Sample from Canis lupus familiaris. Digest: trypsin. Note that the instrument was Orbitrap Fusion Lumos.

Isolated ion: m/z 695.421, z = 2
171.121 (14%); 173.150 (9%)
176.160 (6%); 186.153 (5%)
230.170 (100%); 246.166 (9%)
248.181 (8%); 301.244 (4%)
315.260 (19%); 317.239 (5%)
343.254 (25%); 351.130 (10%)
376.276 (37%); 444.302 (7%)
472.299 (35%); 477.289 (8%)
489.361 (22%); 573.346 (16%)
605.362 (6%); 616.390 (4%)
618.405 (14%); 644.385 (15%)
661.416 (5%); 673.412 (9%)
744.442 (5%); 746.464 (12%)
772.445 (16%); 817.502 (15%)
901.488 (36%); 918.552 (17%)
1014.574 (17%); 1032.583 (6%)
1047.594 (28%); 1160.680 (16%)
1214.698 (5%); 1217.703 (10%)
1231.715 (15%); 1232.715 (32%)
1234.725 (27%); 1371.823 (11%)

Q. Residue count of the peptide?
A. Residue count: 8.

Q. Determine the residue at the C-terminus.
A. It is lysine (K).

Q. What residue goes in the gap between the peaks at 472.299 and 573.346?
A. The observed gap, 101.047, agrees with the residue mass of threonine (T), 101.048.

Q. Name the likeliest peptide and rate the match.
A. (+229.16)-IETAQELK(+229.16)
Posterior probability: 0.99

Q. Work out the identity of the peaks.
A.
ion	m/z
tag ion	230.170
y1	376.276
b6	901.488
b2	472.299
y7	1047.594
b1	343.254
y2	489.361
a1	315.260
y6	918.552
b7	1014.574
b5	772.445
b3	573.346
b4	644.385
y5	817.502
y3	618.405
y4	746.464
a2	444.302
a4	616.390

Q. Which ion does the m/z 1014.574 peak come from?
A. The ion observed at m/z 1014.574 is b7. It represents the first 7 residues (IETAQEL), charge 1+.

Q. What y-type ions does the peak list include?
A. y1, y2, y3, y4, y5, y6 and y7.

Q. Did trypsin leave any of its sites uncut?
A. Zero.

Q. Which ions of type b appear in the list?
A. b1, b2, b3, b4, b5, b6 and b7.